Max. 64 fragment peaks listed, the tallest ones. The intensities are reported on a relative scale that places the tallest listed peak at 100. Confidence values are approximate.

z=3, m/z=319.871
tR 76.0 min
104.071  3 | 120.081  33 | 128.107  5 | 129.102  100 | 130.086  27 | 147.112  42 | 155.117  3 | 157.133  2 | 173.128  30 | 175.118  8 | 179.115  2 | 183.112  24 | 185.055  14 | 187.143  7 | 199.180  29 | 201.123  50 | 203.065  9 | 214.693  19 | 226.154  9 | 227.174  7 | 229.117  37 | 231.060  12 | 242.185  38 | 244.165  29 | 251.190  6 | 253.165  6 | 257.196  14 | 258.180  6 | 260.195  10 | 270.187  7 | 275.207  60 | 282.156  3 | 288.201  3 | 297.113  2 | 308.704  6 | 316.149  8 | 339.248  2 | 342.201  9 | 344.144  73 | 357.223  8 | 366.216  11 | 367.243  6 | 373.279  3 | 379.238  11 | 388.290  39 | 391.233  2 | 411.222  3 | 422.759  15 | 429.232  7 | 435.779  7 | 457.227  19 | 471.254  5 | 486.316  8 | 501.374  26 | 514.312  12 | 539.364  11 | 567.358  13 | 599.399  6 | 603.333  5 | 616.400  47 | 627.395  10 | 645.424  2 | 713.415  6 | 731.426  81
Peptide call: ILDDIIKK
Estimated probability: 0.99
Monoisotopic mass: 956.5906 Da | Matched intensity: 56% | Order not fixed by the main ion series: none
Fragment assignments: y1 = 147.112 | y2 = 275.207 | y3 = 388.290 | y4 = 501.374 | y4^2+ = 251.190 | y5 = 616.400 | y5^2+ = 308.704 | y6 = 731.426 | y6^2+ = 366.216 | y7^2+ = 422.759 | b2 = 227.174 | b3 = 342.201 | b4 = 457.227 | y1-H2O = 129.102 | y1-NH3 = 130.086 | y2-H2O = 257.196 | y2-NH3 = 258.180 | y6-H2O = 713.415 | a2 = 199.180 | a4 = 429.232 | internal LDD = 344.144

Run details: Recorded for this sample: organism: microbial mat metagenome (Epsilon- and Gammaproteobacteria); material: filamentous microbial biofilm; setting: shallow-water marine gas vent, about 3 m depth; extract: total protein, Laemmli buffer and urea, in-gel trypsin digest; method: label-free nanoLC-MS/MS, C18, Q Exactive HF, data-dependent acquisition. Proteolytic enzyme: trypsin.